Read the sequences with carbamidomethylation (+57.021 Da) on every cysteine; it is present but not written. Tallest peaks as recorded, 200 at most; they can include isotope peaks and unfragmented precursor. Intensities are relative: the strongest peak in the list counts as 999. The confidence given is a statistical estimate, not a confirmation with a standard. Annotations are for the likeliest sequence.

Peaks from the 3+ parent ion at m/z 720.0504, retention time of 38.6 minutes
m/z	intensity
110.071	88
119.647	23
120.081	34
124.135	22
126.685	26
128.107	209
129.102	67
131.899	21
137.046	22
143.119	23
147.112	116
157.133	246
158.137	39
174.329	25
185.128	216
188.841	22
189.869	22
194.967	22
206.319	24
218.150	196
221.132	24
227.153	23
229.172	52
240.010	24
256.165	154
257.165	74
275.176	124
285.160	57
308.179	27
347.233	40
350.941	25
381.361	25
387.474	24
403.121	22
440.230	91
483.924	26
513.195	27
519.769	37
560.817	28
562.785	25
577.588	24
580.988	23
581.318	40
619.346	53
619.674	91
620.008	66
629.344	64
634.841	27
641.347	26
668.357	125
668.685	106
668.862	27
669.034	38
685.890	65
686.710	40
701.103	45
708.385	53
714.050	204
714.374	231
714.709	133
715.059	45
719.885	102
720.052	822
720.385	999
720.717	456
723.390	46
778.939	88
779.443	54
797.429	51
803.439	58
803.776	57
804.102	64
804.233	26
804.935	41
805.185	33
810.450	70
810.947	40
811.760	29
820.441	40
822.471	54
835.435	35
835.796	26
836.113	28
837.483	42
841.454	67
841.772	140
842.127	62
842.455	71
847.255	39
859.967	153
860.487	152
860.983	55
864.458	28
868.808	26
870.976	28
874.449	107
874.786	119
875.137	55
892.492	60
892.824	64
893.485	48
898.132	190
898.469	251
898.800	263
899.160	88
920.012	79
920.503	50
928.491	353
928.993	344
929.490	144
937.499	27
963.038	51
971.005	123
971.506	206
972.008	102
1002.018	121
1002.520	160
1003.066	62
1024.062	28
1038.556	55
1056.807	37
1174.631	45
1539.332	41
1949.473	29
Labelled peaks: 147.11 = y1 +K, 218.15 = y2 +A, 723.39 = y6, 519.77 = y9 2+ +TDV, 859.97 = y15 2+, 928.49 = y16 2+ +H, 1002.02 = y17 2+ +F, 668.36 = y17 3+, 440.23 = b3 +(+42.01)-LFH, 560.82 = b9 2+, 971.01 = b16 2+, 129.10 = y1-H2O, 285.16 = b2-H2O, 128.11 = a1, 275.18 = a2, 714.05 = parent-H2O 3+, 714.37 = parent-NH3 3+, 720.05 = parent 3+, 110.07 = imm. H, 120.08 = imm. F, 714.71 = parent-NH3 3+ isotope, 720.39 = parent 3+ isotope, 720.72 = parent 3+ 2nd isotope, 928.99 = y16 2+ isotope, 929.49 = y16 2+ 2nd isotope, 971.51 = b16 2+ isotope, 972.01 = b16 2+ 2nd isotope, 1002.52 = y17 2+ isotope
Proposed sequence: (+42.01)-LFHVRPVTQTDVYRADAK (0.90)
Mods: acetylation on the N-terminus
Chemical formula: C97H152N28O28
Calculated monoisotopic mass: 2157.1331 Da
Error: -1.7 ppm
Bonds covered: 7 of 17

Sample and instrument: Species: Homo sapiens. Proteolytic enzyme: trypsin. Fragmented by HCD.